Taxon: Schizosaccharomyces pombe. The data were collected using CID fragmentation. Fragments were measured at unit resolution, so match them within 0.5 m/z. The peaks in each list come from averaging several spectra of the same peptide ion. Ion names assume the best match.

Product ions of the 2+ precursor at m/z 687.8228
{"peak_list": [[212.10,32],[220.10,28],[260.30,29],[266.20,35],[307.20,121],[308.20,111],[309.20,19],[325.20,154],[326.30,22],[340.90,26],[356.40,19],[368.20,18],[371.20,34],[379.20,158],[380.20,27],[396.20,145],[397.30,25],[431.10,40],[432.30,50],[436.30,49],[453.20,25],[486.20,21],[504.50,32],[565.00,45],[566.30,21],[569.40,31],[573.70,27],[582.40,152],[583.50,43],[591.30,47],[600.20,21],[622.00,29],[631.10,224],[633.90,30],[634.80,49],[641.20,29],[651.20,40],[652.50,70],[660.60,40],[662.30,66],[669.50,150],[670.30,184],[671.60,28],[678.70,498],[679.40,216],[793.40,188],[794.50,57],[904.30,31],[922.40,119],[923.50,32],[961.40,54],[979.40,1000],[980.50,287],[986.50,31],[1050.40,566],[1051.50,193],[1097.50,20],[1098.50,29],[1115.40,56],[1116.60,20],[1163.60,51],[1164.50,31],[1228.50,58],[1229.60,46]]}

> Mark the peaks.
- y2, 260.30
- y5, 591.30
- y7, 793.40
- y8, 922.40
- y9, 979.40
- y10, 1050.40
- y11, 1163.60
- y12++, 631.10
- b2, 212.10
- b3, 325.20
- b4, 396.20
- b5, 453.20
- b10, 986.50
- b11, 1115.40
- b12, 1228.50
- y3-H2O, 371.20
- y4-H2O, 486.20
- y8-H2O, 904.30
- y9-H2O, 961.40
- b3-H2O, 307.20
- b4-NH3, 379.20
- b5-NH3, 436.30
- b11-H2O, 1097.50
- b11-NH3, 1098.50
- a4, 368.20
- y11++ or b6, 582.40
- parent-H2O++, 678.70
- b4-NH3 13C, 380.20
- y7 13C, 794.50
- y8 13C, 923.50
- y9 13C, 980.50
- y10 13C, 1051.50
- b11 13C, 1116.60
- y11 13C, 1164.50
- b12 13C, 1229.60

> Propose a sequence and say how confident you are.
{"NPLAGEDSSDEIK": "99%"}

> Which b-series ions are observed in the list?
b2, b3, b4, b5, b10, b11 and b12.

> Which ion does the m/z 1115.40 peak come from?
The ion at m/z 1115.40 is b11, corresponding to the first 11 residues (NPLAGEDSSDE), charge 1+.

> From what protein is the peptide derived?
Uncharacterized protein C14G10.02 (SPCC14G10.02, O74415), residues 1189 to 1201.